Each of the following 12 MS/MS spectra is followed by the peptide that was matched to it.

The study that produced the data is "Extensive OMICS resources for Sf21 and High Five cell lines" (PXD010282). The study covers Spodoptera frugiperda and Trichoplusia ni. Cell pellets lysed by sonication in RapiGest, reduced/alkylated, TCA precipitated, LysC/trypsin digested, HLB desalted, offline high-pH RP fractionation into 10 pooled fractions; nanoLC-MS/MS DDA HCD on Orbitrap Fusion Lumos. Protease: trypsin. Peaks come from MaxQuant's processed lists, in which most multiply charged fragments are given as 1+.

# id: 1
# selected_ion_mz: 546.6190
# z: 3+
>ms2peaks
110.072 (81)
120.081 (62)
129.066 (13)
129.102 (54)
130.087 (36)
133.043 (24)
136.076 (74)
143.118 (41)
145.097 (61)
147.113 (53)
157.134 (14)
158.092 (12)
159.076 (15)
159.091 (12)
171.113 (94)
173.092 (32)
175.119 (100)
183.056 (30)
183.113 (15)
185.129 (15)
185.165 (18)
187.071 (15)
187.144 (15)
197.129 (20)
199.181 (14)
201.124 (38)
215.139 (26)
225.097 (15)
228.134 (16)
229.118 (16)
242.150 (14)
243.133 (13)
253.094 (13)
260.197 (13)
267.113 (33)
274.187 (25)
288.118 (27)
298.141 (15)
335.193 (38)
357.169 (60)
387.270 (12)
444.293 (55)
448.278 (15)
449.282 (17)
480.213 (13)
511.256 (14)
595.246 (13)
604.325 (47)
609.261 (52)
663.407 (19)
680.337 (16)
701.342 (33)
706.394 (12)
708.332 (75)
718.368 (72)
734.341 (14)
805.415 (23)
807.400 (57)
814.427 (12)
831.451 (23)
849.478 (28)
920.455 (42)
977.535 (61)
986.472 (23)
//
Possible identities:
1. LNDHEVVINC[Carbamidomethyl]GIVR	near certain
Explained intensity: 35%; Bond coverage: 10 of 13
Fragment ions: {"imm(H)": 110.07, "imm(C(cam))": 133.04, "y1-NH3": 158.09, "y1": 175.12, "b2": 228.13, "y2": 274.19, "y3": 387.27, "y4": 444.29, "y5": 604.33, "b5": 609.26, "a6": 680.34, "y6-NH3": 701.34, "b6": 708.33, "y6": 718.37, "b7": 807.40, "y7-NH3": 814.43, "y7": 831.45}

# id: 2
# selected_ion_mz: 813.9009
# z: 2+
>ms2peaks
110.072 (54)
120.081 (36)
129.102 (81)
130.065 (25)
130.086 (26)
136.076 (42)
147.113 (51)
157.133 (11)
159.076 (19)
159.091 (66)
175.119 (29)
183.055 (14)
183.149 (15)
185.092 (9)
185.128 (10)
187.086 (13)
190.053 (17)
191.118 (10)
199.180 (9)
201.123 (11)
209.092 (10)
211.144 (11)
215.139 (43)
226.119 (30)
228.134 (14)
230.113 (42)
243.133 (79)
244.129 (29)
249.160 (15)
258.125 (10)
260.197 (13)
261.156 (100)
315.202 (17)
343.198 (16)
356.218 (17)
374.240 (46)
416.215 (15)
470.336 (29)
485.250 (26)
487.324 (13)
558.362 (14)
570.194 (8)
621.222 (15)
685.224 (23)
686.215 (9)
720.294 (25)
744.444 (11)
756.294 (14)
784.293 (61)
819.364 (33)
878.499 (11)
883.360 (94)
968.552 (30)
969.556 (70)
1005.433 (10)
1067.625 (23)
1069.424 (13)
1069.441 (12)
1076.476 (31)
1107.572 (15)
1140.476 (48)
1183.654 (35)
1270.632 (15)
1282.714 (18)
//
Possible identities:
1. [Acetyl]-M[Oxidation]QHDDVVWAIINK	near certain
Explained intensity: 50%; Bond coverage: 10 of 12
Fragment ions: {"imm(H)": 110.07, "y1-H2O": 129.10, "y1-NH3": 130.09, "y1": 147.11, "imm(W)": 159.09, "b1": 190.05, "y2-NH3": 244.13, "y2": 261.16, "y3": 374.24, "y4": 487.32, "y5": 558.36, "b4": 570.19, "b5-CH4SO": 621.22, "b5": 685.22, "b6-CH4SO": 720.29, "y6": 744.44, "a6": 756.29, "b6": 784.29, "b7-CH4SO": 819.36, "b7": 883.36, "b8": 1069.44, "b9-CH4SO": 1076.48, "b9": 1140.48}

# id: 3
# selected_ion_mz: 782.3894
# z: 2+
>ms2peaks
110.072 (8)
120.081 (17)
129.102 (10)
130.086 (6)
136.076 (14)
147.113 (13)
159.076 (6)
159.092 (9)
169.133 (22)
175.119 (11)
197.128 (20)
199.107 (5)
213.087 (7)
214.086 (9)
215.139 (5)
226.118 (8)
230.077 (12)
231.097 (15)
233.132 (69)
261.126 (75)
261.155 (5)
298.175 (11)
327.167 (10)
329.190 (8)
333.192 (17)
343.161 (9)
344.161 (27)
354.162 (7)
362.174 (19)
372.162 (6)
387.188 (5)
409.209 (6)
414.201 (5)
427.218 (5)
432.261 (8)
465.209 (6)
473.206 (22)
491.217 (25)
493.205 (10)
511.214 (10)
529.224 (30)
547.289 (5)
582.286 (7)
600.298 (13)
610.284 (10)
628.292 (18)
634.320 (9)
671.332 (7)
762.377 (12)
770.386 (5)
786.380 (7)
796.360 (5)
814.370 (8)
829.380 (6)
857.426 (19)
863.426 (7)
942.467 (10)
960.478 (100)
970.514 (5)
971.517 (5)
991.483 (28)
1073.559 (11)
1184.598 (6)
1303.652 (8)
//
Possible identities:
1. M[Oxidation]LTEIPTGASDVWK	near certain
Explained intensity: 65%; Bond coverage: 11 of 13
Fragment ions: {"y1-H2O": 129.10, "y1-NH3": 130.09, "y1": 147.11, "TG internal": 159.08, "imm(W)": 159.09, "b2-CH4SO": 197.13, "PT internal": 199.11, "TE-H2O internal": 213.09, "LT internal": 215.14, "TE internal": 231.10, "a2": 233.13, "b2": 261.13, "b3-CH4SO": 298.18, "PTGA internal": 327.17, "y2": 333.19, "b3-H2O": 344.16, "b3": 362.17, "PTGAS internal": 414.20, "b4-CH4SO": 427.22, "y3": 432.26, "b4-H2O": 473.21, "b4": 491.22, "PTGASD internal": 529.22, "y4": 547.29, "y5": 634.32, "y7": 762.38, "y8": 863.43, "y9-H2O": 942.47, "y9": 960.48, "y10": 1073.56, "y11-H2O": 1184.60, "y12": 1303.65}

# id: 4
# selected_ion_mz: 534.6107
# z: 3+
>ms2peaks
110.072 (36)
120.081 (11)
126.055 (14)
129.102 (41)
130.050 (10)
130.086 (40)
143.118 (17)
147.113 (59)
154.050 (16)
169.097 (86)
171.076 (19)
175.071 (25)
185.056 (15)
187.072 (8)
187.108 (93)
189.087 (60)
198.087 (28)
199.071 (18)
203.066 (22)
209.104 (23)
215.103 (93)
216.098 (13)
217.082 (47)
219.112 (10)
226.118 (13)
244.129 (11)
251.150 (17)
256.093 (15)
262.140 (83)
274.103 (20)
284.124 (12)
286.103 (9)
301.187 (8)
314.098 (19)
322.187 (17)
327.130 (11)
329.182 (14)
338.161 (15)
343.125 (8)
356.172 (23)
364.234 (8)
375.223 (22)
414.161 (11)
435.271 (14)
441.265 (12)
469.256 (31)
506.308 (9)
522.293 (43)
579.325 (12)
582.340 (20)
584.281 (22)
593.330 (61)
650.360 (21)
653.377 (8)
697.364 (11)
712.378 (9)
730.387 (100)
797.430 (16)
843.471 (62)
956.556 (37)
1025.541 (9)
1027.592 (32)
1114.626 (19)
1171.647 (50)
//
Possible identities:
1. VDSEGSALLHAFIDK	near certain
Explained intensity: 77%; Bond coverage: 12 of 14
Fragment ions: {"imm(H)": 110.07, "imm(F)": 120.08, "y1-H2O": 129.10, "y1-NH3": 130.09, "y1": 147.11, "DS-CO internal": 175.07, "DS-H2O internal": 185.06, "EG internal": 187.07, "a2": 187.11, "SE-CO internal": 189.09, "GSA-H2O internal": 198.09, "SE-H2O internal": 199.07, "DS internal": 203.07, "HA internal": 209.10, "b2": 215.10, "GSA internal": 216.10, "SE internal": 217.08, "AF internal": 219.11, "y2-H2O": 244.13, "LH internal": 251.15, "SEG-H2O internal": 256.09, "y2": 262.14, "SEG internal": 274.10, "b3-H2O": 284.12, "LHA internal": 322.19, "GSAL internal": 329.18, "HAF internal": 356.17, "LLH internal": 364.23, "y3": 375.22, "ALLH internal": 435.27, "LHAF internal": 469.26, "y4": 522.29, "y5": 593.33, "y6-H2O": 712.38, "y6": 730.39, "y7": 843.47, "y8": 956.56, "y9": 1027.59, "y10": 1114.63, "y11": 1171.65}

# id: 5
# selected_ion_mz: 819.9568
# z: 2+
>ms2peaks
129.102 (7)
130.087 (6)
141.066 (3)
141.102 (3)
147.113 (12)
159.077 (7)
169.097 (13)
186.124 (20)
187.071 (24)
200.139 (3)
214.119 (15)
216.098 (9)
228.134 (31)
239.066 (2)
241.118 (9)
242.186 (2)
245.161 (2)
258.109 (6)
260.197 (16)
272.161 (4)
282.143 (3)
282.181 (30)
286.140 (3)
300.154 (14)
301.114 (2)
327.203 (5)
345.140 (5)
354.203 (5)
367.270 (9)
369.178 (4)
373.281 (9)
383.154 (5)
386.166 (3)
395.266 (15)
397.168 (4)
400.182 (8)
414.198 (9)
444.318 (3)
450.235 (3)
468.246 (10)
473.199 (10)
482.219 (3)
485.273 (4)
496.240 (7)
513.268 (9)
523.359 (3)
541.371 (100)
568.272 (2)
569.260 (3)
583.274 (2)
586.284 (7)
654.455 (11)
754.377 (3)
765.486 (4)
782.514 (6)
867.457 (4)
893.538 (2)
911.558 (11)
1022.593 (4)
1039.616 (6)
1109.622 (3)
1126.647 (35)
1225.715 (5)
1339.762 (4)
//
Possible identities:
1. GEINVSQEQIPALLK	near certain
Explained intensity: 87%; Bond coverage: 13 of 14
Fragment ions: {"y1-H2O": 129.10, "y1-NH3": 130.09, "PA-CO internal": 141.10, "y1": 147.11, "a2": 159.08, "PA internal": 169.10, "NV-CO internal": 186.12, "b2": 187.07, "IN-CO internal": 200.14, "NV internal": 214.12, "SQ internal": 216.10, "IN internal": 228.13, "y2-H2O": 242.19, "QE internal": 258.11, "y2": 260.20, "a3": 272.16, "b3-H2O": 282.14, "IPA internal": 282.18, "b3": 300.15, "INV internal": 327.20, "SQE internal": 345.14, "y3": 373.28, "QEQ internal": 386.17, "IPAL internal": 395.27, "b4-NH3": 397.17, "b4": 414.20, "y4": 444.32, "EQIP internal": 468.25, "SQEQ internal": 473.20, "a5": 485.27, "b5-NH3": 496.24, "b5": 513.27, "y5": 541.37, "b6-NH3": 583.27, "y6": 654.46, "y7-NH3": 765.49, "y7": 782.51, "y8-H2O": 893.54, "y8": 911.56, "y9-NH3": 1022.59, "y9": 1039.62, "y10-NH3": 1109.62, "y10": 1126.65, "y11": 1225.72, "y12": 1339.76}

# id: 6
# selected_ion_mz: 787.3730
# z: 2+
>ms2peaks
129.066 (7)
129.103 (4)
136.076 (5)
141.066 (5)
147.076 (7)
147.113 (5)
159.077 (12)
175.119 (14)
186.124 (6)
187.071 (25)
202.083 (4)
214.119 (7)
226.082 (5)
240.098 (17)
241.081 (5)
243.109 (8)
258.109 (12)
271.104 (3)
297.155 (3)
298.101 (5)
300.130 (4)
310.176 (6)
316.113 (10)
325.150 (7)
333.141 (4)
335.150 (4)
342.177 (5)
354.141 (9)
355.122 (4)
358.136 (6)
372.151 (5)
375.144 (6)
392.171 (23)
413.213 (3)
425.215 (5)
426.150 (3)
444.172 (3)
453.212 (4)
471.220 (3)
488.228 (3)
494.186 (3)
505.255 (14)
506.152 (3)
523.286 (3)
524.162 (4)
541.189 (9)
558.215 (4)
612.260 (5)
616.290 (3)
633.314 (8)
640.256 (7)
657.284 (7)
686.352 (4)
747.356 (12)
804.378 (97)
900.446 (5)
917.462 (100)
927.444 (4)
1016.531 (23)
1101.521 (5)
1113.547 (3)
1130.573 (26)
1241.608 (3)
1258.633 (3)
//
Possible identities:
1. GEEQNVIGNQLGC[Carbamidomethyl]R	near certain
Explained intensity: 80%; Bond coverage: 12 of 13
Fragment ions: {"a2": 159.08, "y1": 175.12, "NV-CO internal": 186.12, "b2": 187.07, "NV internal": 214.12, "EQ-H2O internal": 240.10, "QN internal": 243.11, "EQ internal": 258.11, "b3-H2O": 298.10, "GNQ internal": 300.13, "b3": 316.11, "y2": 335.15, "QNV internal": 342.18, "EQN-H2O internal": 354.14, "EQN internal": 372.15, "y3-NH3": 375.14, "y3": 392.17, "IGNQ internal": 413.21, "b4": 444.17, "EQNV internal": 471.22, "y4-NH3": 488.23, "y4": 505.26, "b5-NH3": 541.19, "b5": 558.22, "y5-NH3": 616.29, "y5": 633.31, "b6-NH3": 640.26, "b6": 657.28, "y6": 747.36, "y7": 804.38, "y8": 917.46, "y9": 1016.53, "y10-NH3": 1113.55, "y10": 1130.57, "y11-NH3": 1241.61, "y11": 1258.63}

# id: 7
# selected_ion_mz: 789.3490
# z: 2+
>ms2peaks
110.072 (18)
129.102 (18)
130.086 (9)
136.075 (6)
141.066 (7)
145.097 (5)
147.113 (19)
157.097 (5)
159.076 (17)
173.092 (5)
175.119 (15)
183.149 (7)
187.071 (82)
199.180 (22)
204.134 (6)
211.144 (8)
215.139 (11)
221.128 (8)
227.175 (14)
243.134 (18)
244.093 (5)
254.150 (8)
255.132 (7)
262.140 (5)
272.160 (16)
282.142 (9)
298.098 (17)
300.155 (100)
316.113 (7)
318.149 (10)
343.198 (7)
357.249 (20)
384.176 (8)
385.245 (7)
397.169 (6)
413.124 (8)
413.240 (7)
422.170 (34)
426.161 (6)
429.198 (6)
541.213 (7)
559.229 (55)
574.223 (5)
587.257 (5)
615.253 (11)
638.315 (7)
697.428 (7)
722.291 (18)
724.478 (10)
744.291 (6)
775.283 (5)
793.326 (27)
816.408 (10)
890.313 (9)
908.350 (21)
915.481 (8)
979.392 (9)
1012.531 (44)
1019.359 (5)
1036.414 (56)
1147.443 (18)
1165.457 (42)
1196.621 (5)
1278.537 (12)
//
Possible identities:
1. GELLEGADAYHC[Carbamidomethyl]DK	near certain
Explained intensity: 72%; Bond coverage: 12 of 13
Fragment ions: {"imm(H)": 110.07, "y1-H2O": 129.10, "y1-NH3": 130.09, "imm(Y)": 136.08, "y1": 147.11, "a2": 159.08, "b2": 187.07, "LL-CO internal": 199.18, "EL-CO internal": 215.14, "LL internal": 227.18, "EL internal": 243.13, "GAD internal": 244.09, "y2": 262.14, "a3": 272.16, "b3-H2O": 282.14, "HC[Carbamidomethyl] internal": 298.10, "b3": 300.16, "a4": 385.25, "HC[Carbamidomethyl]D internal": 413.12, "b4": 413.24, "y3": 422.17, "y4-H2O": 541.21, "y4": 559.23, "y10-H2O²⁺": 574.22, "y5": 722.29, "y6": 793.33, "y7": 908.35, "y8": 979.39, "y9": 1036.41, "y10-H2O": 1147.44, "y10": 1165.46, "y11": 1278.54}

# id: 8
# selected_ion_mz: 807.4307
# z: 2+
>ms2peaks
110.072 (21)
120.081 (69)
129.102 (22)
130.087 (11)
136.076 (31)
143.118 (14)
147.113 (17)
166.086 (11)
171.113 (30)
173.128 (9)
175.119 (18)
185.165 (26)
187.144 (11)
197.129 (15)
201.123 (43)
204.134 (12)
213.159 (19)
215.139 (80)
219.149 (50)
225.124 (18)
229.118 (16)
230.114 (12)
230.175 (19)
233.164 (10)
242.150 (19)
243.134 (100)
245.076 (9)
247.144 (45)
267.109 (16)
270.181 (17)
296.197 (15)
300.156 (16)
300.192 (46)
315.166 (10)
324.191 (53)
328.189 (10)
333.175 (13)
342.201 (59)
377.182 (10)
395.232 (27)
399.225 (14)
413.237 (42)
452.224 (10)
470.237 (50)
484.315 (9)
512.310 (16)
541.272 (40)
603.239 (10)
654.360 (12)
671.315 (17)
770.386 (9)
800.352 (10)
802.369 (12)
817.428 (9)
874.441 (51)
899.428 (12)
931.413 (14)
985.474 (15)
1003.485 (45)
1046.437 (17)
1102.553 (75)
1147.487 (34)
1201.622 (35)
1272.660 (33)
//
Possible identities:
1. ELVAVVEGYLAHEGK	near certain
Explained intensity: 68%; Bond coverage: 13 of 14
Fragment ions: {"imm(H)": 110.07, "y1-H2O": 129.10, "y1-NH3": 130.09, "imm(Y)": 136.08, "VA-CO internal": 143.12, "y1": 147.11, "VA internal": 171.11, "LV-CO internal": 185.17, "VE-CO internal": 201.12, "y2": 204.13, "LV internal": 213.16, "a2": 215.14, "b2-H2O": 225.12, "VE internal": 229.12, "b2": 243.13, "HE internal": 267.11, "VAV internal": 270.18, "y3-H2O": 315.17, "b3-H2O": 324.19, "VVE internal": 328.19, "y3": 333.18, "b3": 342.20, "b4-H2O": 395.23, "AVVE internal": 399.23, "b4": 413.24, "y4-H2O": 452.22, "y4": 470.24, "a5": 484.32, "b5": 512.31, "y5": 541.27, "y6": 654.36, "y7": 817.43, "y8": 874.44, "y9-H2O": 985.47, "y9": 1003.49, "y10": 1102.55, "y11": 1201.62, "y12": 1272.66}

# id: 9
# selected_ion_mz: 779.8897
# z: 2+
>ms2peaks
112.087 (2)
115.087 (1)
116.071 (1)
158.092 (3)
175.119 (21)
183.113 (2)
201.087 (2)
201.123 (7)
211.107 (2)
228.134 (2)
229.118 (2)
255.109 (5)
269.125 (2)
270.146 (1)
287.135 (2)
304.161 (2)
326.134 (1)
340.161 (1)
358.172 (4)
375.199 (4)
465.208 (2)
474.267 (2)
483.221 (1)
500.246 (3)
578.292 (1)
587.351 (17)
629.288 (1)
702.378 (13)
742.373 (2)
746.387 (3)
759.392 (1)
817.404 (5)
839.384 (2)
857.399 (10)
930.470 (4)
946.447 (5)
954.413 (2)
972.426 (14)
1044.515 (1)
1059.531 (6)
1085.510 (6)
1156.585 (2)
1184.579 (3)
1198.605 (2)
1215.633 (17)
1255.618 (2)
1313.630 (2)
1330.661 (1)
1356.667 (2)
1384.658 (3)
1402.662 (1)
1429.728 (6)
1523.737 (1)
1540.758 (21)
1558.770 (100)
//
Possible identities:
1. EVDRLEDDLVAER	near certain
Explained intensity: 84%; Bond coverage: 12 of 12
Fragment ions: {"imm(R-NH3)": 112.09, "y1-NH3": 158.09, "y1": 175.12, "AE internal": 201.09, "a2": 201.12, "b2-H2O": 211.11, "b2": 229.12, "y2-NH3": 287.14, "y2": 304.16, "b3-H2O": 326.13, "y3-NH3": 358.17, "y3": 375.20, "y4": 474.27, "b4-NH3": 483.22, "b4": 500.25, "y5": 587.35, "y6": 702.38, "b6": 742.37, "y7": 817.40, "b7-H2O": 839.38, "b7": 857.40, "y8": 946.45, "b8-H2O": 954.41, "b8": 972.43, "y9": 1059.53, "b9": 1085.51, "a10": 1156.59, "b10": 1184.58, "y10-NH3": 1198.61, "y10": 1215.63, "b11": 1255.62, "y11-NH3": 1313.63, "y11": 1330.66, "a12": 1356.67, "b12": 1384.66, "y12": 1429.73, "p": 1558.77}

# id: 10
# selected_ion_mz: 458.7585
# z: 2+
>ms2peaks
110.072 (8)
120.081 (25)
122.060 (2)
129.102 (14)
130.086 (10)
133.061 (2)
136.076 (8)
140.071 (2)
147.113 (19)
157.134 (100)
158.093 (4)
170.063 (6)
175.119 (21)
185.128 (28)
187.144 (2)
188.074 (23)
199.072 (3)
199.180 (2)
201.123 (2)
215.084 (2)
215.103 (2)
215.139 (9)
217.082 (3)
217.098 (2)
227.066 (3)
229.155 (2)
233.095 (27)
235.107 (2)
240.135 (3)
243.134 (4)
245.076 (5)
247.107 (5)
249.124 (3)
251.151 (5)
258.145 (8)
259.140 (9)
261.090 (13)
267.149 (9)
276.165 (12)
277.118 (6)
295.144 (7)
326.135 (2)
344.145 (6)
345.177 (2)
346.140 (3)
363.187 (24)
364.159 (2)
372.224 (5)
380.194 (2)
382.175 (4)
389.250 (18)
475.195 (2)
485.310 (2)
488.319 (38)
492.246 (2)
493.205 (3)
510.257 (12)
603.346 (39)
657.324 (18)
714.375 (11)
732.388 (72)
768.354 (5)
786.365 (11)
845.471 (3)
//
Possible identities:
1. ALEDVLTR	near certain
Explained intensity: 58%; Bond coverage: 7 of 7
Fragment ions: {"a2": 157.13, "y1-NH3": 158.09, "y1": 175.12, "b2": 185.13, "LT-CO internal": 187.14, "DV internal": 215.10, "LT internal": 215.14, "ED-CO internal": 217.08, "ED-H2O internal": 227.07, "LE internal": 243.13, "ED internal": 245.08, "y2-NH3": 259.14, "y2": 276.17, "EDV-H2O internal": 326.14, "EDV internal": 344.15, "y3-NH3": 372.22, "y3": 389.25, "y4": 488.32, "b5-H2O": 510.26, "y5": 603.35, "y6-H2O": 714.38, "y6": 732.39, "y7": 845.47}

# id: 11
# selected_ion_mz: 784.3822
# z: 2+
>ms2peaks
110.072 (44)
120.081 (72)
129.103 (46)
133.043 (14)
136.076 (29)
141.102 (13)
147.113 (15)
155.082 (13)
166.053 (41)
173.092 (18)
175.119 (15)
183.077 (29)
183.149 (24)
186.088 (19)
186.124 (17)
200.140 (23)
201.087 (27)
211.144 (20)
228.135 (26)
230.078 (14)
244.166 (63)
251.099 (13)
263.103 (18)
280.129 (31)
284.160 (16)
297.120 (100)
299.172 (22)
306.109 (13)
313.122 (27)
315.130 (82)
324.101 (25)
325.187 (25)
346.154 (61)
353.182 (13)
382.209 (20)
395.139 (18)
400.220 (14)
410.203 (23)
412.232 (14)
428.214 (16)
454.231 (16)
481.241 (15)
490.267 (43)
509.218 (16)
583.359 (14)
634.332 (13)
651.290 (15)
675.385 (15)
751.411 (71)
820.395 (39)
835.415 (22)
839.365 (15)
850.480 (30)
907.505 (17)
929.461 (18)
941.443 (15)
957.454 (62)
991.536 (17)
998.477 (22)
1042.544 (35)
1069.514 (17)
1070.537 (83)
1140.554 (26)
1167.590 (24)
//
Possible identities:
1. EANLAAYC[Carbamidomethyl]GKPINF	near certain
Explained intensity: 43%; Bond coverage: 9 of 13
Fragment ions: {"imm(F)": 120.08, "imm(C(cam))": 133.04, "imm(Y)": 136.08, "a2": 173.09, "b2-H2O": 183.08, "b2": 201.09, "y2-NH3": 263.10, "y2": 280.13, "b3-H2O": 297.12, "ANL internal": 299.17, "b3": 315.13, "PIN internal": 325.19, "C[Carbamidomethyl]GK internal": 346.15, "AYC[Carbamidomethyl] internal": 395.14, "a4": 400.22, "b4-H2O": 410.20, "b4": 428.21, "b5-H2O": 481.24, "y4": 490.27, "YC[Carbamidomethyl]GK internal": 509.22, "y6": 675.39, "y7": 835.42, "y8": 998.48, "y9": 1069.51, "y10": 1140.55}

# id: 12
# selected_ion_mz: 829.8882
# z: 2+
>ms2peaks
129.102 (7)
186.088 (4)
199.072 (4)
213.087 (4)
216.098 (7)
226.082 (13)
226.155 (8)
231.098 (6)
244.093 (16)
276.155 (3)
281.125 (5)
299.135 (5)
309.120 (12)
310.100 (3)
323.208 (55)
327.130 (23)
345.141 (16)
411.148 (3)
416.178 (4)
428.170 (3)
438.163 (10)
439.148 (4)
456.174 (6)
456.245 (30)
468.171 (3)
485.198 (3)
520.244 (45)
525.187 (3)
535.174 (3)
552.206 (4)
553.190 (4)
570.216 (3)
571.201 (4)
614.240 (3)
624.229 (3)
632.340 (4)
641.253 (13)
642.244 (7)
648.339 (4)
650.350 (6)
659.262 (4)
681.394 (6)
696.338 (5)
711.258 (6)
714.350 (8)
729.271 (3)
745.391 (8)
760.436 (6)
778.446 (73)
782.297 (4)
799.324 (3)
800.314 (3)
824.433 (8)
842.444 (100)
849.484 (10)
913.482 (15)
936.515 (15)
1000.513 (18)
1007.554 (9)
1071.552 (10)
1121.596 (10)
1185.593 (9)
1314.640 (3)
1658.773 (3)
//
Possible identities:
1. ENTENASAPPKPM[Oxidation]EK	near certain
Explained intensity: 83%; Bond coverage: 11 of 14
Fragment ions: {"y1-H2O": 129.10, "NA internal": 186.09, "TE-H2O internal": 213.09, "a2": 216.10, "b2-H2O": 226.08, "PK internal": 226.16, "TE internal": 231.10, "b2": 244.09, "y2": 276.16, "PPK internal": 323.21, "b3-H2O": 327.13, "b3": 345.14, "TENA internal": 416.18, "b4-H2O": 456.17, "y4-CH4SO": 456.25, "y4": 520.24, "b5-H2O": 570.22, "b5-NH3": 571.20, "b6-H2O": 641.25, "y5": 648.34, "b6": 659.26, "y6-CH4SO": 681.39, "PPKPM[Oxidation]E internal": 696.34, "b7-NH3": 729.27, "y6": 745.39, "y7-CH4SO": 778.45, "b8-H2O": 799.32, "y7-H2O": 824.43, "y7": 842.44, "y8-CH4SO": 849.48, "y8": 913.48, "y9-CH4SO": 936.52, "y9": 1000.51, "y10-CH4SO": 1007.55, "y10": 1071.55, "y11-CH4SO": 1121.60, "y11": 1185.59, "y12": 1314.64, "p": 1658.77}